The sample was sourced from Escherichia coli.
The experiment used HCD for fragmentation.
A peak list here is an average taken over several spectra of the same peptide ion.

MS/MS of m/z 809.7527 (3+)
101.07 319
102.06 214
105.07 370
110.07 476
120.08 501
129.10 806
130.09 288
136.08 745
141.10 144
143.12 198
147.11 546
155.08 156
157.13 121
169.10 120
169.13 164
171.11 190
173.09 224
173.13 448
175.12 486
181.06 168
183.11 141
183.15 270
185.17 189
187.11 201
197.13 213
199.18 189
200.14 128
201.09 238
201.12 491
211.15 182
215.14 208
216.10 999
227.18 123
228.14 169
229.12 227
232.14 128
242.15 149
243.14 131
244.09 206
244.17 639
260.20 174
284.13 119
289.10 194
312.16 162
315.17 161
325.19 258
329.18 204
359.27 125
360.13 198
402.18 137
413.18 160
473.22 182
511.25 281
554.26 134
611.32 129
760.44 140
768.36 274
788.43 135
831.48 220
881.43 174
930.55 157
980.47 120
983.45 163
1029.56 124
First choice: SQPLN(+0.98)ADQELVSDVVAC(+57.02)QLVIK
Confidence in the match: 90%
Modified residues: deamidation on N5 and carbamidomethylation on C17
Elemental formula: C104H175N27O37S
Calculated monoisotopic mass: 2426.2363 Da
Intensity explained: 25%
Matched peaks: 101.07 is imm Q; 102.06 is imm E; 129.10 is y(1)-H2O; 130.09 is y(1)-NH3; 147.11 is y(1); 216.10 is b(2); 260.20 is y(2); 359.27 is y(3); 760.44 is y(6); 831.48 is y(7); 930.55 is y(8)